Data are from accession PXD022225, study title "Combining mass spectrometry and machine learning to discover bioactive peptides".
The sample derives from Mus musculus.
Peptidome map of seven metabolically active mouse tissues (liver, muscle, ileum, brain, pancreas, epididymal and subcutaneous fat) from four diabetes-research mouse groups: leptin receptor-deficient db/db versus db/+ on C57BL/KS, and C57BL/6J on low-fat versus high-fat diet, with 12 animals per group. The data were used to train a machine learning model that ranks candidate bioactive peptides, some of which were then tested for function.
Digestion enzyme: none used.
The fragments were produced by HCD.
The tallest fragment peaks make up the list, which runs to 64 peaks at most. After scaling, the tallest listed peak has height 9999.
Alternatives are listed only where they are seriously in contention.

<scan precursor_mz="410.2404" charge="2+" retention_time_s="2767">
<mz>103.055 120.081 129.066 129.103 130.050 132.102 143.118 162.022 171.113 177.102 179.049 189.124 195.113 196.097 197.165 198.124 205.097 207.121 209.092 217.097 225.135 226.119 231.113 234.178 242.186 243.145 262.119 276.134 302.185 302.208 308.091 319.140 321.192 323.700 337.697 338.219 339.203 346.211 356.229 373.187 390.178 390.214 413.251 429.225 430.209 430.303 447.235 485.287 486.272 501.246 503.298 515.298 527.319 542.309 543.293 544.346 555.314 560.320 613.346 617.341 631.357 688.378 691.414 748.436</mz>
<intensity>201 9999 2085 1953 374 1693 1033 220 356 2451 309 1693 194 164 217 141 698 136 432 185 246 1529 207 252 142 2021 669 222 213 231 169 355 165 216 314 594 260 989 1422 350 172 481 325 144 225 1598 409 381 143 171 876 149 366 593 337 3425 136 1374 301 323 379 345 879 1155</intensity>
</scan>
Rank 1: AGFNKLGL (confident)
PTMs: none; Chemical formula: C38H62N10O10; Monoisotopic mass: 818.4650 Da; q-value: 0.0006; Source protein: Cytochrome b-c1 complex subunit 7 (Uqcrb, Q9D855); Residues: 25-32; Order taken from the database: none
Ion assignments:
m/z 120.081: immonium F
m/z 129.066: b(2)
m/z 132.102: y(1)
m/z 171.113: y(2)-H2O
m/z 177.102: internal-GF-CO
m/z 189.124: y(2)
m/z 205.097: internal-GF
m/z 242.186: internal-KL
m/z 243.145: internal-NK
m/z 262.119: internal-FN
m/z 276.134: b(3)
m/z 302.208: y(3)
m/z 319.140: internal-GFN
m/z 337.697: y(6)-NH3++
m/z 346.211: y(6)++
m/z 356.229: internal-NKL
m/z 390.178: b(4)
m/z 390.214: internal-FNK
m/z 413.251: internal-NKLG
m/z 430.303: y(4)
m/z 447.235: internal-GFNK
m/z 501.246: b(5)-NH3
m/z 503.298: internal-FNKL
m/z 527.319: y(5)-NH3
m/z 544.346: y(5)
m/z 613.346: b(6)-H2O
m/z 631.357: b(6)
m/z 688.378: b(7)
m/z 691.414: y(6)
m/z 748.436: y(7)